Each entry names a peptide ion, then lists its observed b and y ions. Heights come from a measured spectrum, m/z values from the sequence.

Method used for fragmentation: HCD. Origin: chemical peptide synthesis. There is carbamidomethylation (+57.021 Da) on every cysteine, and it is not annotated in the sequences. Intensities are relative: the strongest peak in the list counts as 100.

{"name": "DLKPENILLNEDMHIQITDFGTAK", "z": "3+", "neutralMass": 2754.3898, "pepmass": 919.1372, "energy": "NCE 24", "mz": [357.213,523.287,681.348,739.362,831.911,888.453,973.488,980.505,1117.062,1200.099,1394.716], "intensity": [6,18,18,6,12,12,12,12,12,100,6], "annotation": ["b3","y5","y12 2+","y7","b14 2+","b15 2+","y17 2+","y9","b19 2+","y21 2+","b12"]}

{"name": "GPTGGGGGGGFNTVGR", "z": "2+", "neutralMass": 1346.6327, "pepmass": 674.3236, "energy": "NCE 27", "mz": [155.081,175.119,232.140,256.129,313.151,331.209,370.172,427.194,432.257,484.215,518.252,541.237,546.299,546.763,597.286,645.813,693.368,750.389,807.411,864.432,921.454,978.475,1035.497,1092.518,1193.566], "intensity": [74,11,68,74,26,26,26,21,21,11,5,5,21,21,16,58,11,21,26,37,47,58,58,100,58], "annotation": ["b2","y1","y2","b3","b4","y3","b5","b6","y4","b7","y12 2+","b8","y5","y13 2+","y14 2+","y15 2+","y6","y7","y8","y9","y10","y11","y12","y13","y14"]}

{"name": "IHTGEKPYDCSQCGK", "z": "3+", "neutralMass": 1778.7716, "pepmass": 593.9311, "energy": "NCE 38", "mz": [147.113,204.134,251.150,352.198,364.165,492.223,509.192,521.254,538.262,557.718,579.255,621.766,666.357,714.798,739.286,765.322,833.851,854.313,1017.376,1114.429,1242.524], "intensity": [11,22,100,7,41,7,2,2,3,12,21,7,2,4,28,9,1,27,17,54,2], "annotation": ["y1","y2","b2","b3","y3","y4","y8 2+","b9 2+","b5","y9 2+","y5","y10 2+","b6","y12 2+","y6","y13 2+","y14 2+","y7","y8","y9","y10"]}

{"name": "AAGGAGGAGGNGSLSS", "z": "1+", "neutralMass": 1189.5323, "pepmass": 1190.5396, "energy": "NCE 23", "mz": [442.204,513.242,570.263,621.284,627.284,678.305,741.327,749.342,798.349,806.364,863.385,885.381,934.422,991.444,998.465,1048.465,1085.497,1119.503], "intensity": [6,24,11,14,20,74,47,28,24,37,75,48,15,22,96,100,83,8], "annotation": ["b7","b8","b9","y7","b10","y8","b11","y9","b12","y10","y11","b13","y12","y13","b14","y14","b15","y15"]}

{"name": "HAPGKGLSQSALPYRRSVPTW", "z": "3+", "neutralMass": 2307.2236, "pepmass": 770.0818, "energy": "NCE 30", "mz": [209.103,403.198,824.434,909.487,1002.045,1050.571,1086.090], "intensity": [82,1,1,6,3,100,6], "annotation": ["b2","y3","y14 2+","y16 2+","y18 2+","y19 2+","y20 2+"]}

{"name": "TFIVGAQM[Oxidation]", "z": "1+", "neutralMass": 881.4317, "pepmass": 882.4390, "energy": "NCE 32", "mz": [166.053,249.123,294.112,362.207,365.149,422.170,461.276,518.297,521.239,589.334,634.323], "intensity": [39,100,72,68,23,45,7,4,38,8,8], "annotation": ["y1","b2","y2","b3","y3","y4","b4","b5","y5","b6","y6"]}

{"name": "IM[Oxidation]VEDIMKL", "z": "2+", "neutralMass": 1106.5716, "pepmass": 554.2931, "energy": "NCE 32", "mz": [132.102,260.197,261.127,360.195,391.237,497.751,504.321,604.265,619.348,717.349,748.391,847.459,976.484,994.495], "intensity": [8,66,81,14,30,18,15,43,20,13,35,100,8,42], "annotation": ["y1","y2","b2","b3","y3","y8 2+","y4","b5","y5","b6","y6","y7","b8","y8"]}

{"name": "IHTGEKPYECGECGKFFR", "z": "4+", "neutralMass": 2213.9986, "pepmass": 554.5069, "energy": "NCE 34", "mz": [175.119,251.150,322.187,327.690,352.198,407.705,469.256,500.737,517.224,538.262,559.922,580.752,597.351,621.943,645.274,654.372,655.626,726.805,775.332,814.403,839.379,932.411,943.445,1000.467,1160.498,1289.540,1452.604], "intensity": [30,100,18,4,12,30,52,14,30,8,8,38,12,10,20,30,58,34,96,28,8,4,10,18,14,10,4], "annotation": ["y1","b2","y2","y5 2+","b3","y6 2+","y3","y8 2+","y12 3+","b5","y13 3+","y9 2+","y4","y15 3+","y10 2+","y5","y16 3+","y11 2+","y12 2+","y6","y13 2+","y15 2+","y7","y8","y9","y10","y11"]}

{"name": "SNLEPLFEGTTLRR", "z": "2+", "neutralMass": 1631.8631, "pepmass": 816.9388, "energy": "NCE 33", "mz": [175.119,202.082,315.166,331.220,444.209,490.270,595.338,654.346,659.859,703.421,716.401,773.423,801.414,832.464,930.457,979.532,1092.616,1189.669,1318.711,1431.795,1458.759], "intensity": [21,55,32,1,9,4,100,1,8,14,8,3,2,4,4,5,2,19,2,1,6], "annotation": ["y1","b2","b3","y2","b4","y8 2+","y10 2+","b6","y11 2+","y6","y12 2+","y13 2+","b7","y7","b8","y8","y9","y10","y11","y12","b13"]}

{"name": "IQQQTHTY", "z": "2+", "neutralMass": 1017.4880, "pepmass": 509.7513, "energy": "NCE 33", "mz": [182.081,242.150,283.129,325.151,368.690,370.208,389.180,420.188,453.209,498.267,521.235,599.315,649.294,777.353,905.411], "intensity": [22,100,31,1,3,11,2,58,16,1,49,2,31,90,30], "annotation": ["y1","b2","y2","y5 2+","b6 2+","b3","y6 2+","y3","y7 2+","b4","y4","b5","y5","y6","y7"]}